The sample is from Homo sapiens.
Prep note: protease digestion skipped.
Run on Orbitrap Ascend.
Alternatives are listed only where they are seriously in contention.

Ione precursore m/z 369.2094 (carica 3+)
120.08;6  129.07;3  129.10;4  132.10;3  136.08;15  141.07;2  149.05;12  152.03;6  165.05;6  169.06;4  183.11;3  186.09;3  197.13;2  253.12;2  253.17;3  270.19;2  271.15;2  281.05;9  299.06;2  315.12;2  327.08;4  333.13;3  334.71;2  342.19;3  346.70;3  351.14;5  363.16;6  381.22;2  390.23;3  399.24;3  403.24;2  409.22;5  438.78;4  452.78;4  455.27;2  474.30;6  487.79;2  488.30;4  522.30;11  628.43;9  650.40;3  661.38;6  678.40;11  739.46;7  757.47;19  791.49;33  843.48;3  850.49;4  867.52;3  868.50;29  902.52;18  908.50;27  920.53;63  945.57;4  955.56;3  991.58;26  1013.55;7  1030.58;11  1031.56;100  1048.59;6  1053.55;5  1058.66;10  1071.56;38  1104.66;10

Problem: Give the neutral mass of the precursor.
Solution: 1104.606 Da = 3 × (m/z − 1.00728).

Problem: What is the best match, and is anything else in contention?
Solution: GQELRLRAY [99%]

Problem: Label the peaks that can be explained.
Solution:
ion	m/z
imm Y	136.08
b2-NH3	169.06
b2	186.09
y2	253.12
internal LR	270.19
internal ELR-H2O	381.22
internal ELR	399.24
y3	409.22
y4	522.30
y5-NH3	661.38
y5	678.40
y6	791.49
y7-H2O	902.52
y7	920.53
y8-H2O	1030.58
y8-NH3	1031.56
y8	1048.59

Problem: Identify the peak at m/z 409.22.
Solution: m/z 409.22: y3, the last 3 residues (RAY), charge 1+.

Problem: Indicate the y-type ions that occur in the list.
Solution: y2, y3, y4, y5, y6, y7 and y8.